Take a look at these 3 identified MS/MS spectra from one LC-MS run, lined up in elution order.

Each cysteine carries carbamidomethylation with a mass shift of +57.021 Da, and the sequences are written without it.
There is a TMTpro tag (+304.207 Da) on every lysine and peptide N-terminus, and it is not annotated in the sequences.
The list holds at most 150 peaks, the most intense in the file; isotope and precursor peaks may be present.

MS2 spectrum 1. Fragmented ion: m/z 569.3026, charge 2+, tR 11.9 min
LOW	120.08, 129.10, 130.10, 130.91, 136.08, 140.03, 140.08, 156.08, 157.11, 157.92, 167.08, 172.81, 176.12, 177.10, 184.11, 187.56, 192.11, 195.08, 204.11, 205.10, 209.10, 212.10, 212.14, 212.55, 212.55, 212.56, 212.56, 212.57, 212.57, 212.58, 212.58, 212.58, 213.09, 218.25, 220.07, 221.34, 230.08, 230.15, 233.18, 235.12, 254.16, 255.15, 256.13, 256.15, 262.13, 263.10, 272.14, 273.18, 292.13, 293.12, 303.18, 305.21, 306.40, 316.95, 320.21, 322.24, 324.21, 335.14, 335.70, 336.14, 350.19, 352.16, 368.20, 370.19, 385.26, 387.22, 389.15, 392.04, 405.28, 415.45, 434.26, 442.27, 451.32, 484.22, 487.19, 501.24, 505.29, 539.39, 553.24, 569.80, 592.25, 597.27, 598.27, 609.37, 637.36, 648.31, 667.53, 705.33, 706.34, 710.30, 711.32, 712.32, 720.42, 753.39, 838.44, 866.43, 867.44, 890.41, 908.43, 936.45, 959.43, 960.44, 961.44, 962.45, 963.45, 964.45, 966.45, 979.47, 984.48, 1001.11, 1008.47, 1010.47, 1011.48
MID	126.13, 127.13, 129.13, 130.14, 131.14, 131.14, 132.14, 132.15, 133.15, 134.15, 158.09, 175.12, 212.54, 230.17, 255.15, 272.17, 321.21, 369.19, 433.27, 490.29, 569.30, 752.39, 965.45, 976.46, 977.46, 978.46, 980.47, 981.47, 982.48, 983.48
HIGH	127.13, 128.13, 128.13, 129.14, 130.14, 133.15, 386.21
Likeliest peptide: QGFDNPR (very high)
Precursor error: +0.6 ppm
Intensity explained: 71%
Marked peaks:
- y1, 175.12
- y2, 272.17
- y3, 386.21
- y4, 501.24
- y5, 648.31
- y6, 705.33
- b1, 433.27
- b2, 490.29
- b3, 637.36
- b4, 752.39
- b5, 866.43
- y1-H2O, 157.11
- y1-NH3, 158.09
- y2-H2O, 254.16
- y2-NH3, 255.15
- y3-H2O, 368.20
- y3-NH3, 369.19
- y4-NH3, 484.22
- a1, 405.28
- a3, 609.37
- a5, 838.44
- prec++, 569.30
- int. GF-CO, 177.10
- int. NP-CO, 184.11
- int. GF, 205.10
- int. NP, 212.10
- int. DN, 230.08
- int. FD, 263.10
- F immonium, 120.08
- cleaved tag, 305.21
- reporter, 126.13
- reporter, 127.13
- reporter, 127.13
- reporter, 128.13
- reporter, 128.13
- reporter, 129.13
- reporter, 129.14
- reporter, 130.14
- reporter, 130.14
- reporter, 131.14
- reporter, 131.14
- reporter, 132.14
- reporter, 132.15
- reporter, 133.15
- reporter, 133.15
- reporter, 134.15
- y1 M+1, 176.12
- y2-NH3 M+1, 256.15
- y2 M+1, 273.18
- y3-NH3 M+1, 370.19
- y3 M+1, 387.22
- prec++ M+1, 569.80
- y6 M+1, 706.34
- b4 M+1, 753.39
- b5 M+1, 867.44

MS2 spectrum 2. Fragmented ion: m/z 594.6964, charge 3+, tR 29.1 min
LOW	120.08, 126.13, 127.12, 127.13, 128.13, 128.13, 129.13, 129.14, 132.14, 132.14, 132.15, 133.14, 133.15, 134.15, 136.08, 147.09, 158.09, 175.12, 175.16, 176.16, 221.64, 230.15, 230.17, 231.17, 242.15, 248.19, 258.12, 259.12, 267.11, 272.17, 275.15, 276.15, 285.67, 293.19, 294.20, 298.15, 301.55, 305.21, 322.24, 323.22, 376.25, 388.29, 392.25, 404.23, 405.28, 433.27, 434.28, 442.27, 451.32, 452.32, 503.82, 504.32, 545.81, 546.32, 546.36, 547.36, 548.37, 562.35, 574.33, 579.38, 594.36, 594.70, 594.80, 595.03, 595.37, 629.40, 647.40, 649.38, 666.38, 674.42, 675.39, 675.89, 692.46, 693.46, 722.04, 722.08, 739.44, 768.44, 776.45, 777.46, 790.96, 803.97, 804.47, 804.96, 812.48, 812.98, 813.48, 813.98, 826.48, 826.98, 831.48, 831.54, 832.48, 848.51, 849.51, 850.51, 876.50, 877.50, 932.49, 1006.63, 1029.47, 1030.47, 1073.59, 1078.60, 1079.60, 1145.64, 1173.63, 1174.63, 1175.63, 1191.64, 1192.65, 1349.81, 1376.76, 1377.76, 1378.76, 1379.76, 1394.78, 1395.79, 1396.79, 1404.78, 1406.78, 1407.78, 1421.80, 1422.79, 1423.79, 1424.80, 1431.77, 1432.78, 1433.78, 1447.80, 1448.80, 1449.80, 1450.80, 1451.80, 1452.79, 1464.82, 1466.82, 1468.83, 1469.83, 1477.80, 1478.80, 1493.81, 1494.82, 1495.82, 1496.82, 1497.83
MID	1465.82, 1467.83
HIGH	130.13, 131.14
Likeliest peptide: QLTEGTRLQK (very high)
Precursor error: +1.0 ppm
Intensity explained: 66%
Marked peaks:
- y1, 451.32
- y2, 579.38
- y3, 692.46
- y6, 1006.63
- y6++, 503.82
- y9, 1349.81
- b1, 433.27
- b2, 546.36
- b3, 647.40
- b4, 776.45
- b7++, 545.81
- b9++, 666.38
- y2-NH3, 562.35
- y4-NH3, 831.54
- b3-H2O, 629.40
- b7-NH3, 1073.59
- a1, 405.28
- prec+++, 594.70
- cleaved tag, 305.21
- reporter, 126.13
- reporter, 127.12
- reporter, 127.13
- reporter, 128.13
- reporter, 128.13
- reporter, 129.13
- reporter, 129.14
- reporter, 130.13
- reporter, 131.14
- reporter, 132.14
- reporter, 132.14
- reporter, 132.15
- reporter, 133.14
- reporter, 133.15
- reporter, 134.15
- b1 M+1, 434.28
- y1 M+1, 452.32
- y6++ M+1, 504.32
- b7++ M+1, 546.32
- b2 M+1, 547.36
- prec+++ M+1, 595.03
- prec+++ M+2, 595.37
- y3 M+1, 693.46
- b4 M+1, 777.46

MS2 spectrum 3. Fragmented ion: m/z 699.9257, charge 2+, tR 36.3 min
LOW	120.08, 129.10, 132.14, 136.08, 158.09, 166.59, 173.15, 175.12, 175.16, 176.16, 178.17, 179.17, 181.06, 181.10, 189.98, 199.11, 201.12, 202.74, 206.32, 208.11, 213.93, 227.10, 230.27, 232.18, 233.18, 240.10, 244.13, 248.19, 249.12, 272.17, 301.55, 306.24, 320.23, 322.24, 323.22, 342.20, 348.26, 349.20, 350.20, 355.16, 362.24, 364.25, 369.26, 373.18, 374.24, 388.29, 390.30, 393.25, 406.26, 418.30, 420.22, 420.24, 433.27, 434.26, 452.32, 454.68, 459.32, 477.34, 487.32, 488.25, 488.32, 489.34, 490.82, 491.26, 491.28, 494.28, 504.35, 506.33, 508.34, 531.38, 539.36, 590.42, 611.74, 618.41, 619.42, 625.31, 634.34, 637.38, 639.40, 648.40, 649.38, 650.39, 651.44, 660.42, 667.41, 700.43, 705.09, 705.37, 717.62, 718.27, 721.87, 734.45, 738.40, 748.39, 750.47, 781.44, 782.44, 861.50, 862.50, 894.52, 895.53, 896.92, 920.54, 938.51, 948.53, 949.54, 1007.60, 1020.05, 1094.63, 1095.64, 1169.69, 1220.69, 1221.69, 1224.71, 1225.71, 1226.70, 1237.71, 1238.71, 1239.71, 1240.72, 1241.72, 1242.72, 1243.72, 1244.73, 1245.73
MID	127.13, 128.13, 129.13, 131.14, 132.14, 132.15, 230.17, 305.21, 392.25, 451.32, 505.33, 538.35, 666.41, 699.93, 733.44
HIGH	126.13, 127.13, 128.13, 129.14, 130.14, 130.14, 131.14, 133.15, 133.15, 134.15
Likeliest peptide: SILDQSK (very high)
Precursor error: -0.5 ppm
Intensity explained: 84%
Marked peaks:
- y1, 451.32
- y2, 538.35
- y3, 666.41
- y4, 781.44
- y5, 894.52
- y6, 1007.60
- b1, 392.25
- b2, 505.33
- b3, 618.41
- b4, 733.44
- b5, 861.50
- b6, 948.53
- y3-H2O, 648.40
- y3-NH3, 649.38
- b2-H2O, 487.32
- a1, 364.25
- a2, 477.34
- a3, 590.42
- a6, 920.54
- prec++, 699.93
- int. ILD, 342.20
- cleaved tag, 305.21
- reporter, 126.13
- reporter, 127.13
- reporter, 127.13
- reporter, 128.13
- reporter, 128.13
- reporter, 129.13
- reporter, 129.14
- reporter, 130.14
- reporter, 130.14
- reporter, 131.14
- reporter, 131.14
- reporter, 132.14
- reporter, 132.14
- reporter, 132.15
- reporter, 133.15
- reporter, 133.15
- reporter, 134.15
- b1 M+1, 393.25
- y1 M+1, 452.32
- b2-H2O M+1, 488.32
- b2 M+1, 506.33
- y2 M+1, 539.36
- b3 M+1, 619.42
- y3-NH3 M+1, 650.39
- y3 M+1, 667.41
- prec++ M+1, 700.43
- b4 M+1, 734.45
- y4 M+1, 782.44
- b5 M+1, 862.50
- y5 M+1, 895.53
- b6 M+1, 949.54

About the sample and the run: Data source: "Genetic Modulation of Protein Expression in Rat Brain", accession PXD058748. Taxonomy: Rattus norvegicus. Recorded for this sample: material: whole brain. Digest: trypsin. Acquired on Orbitrap Fusion with HCD.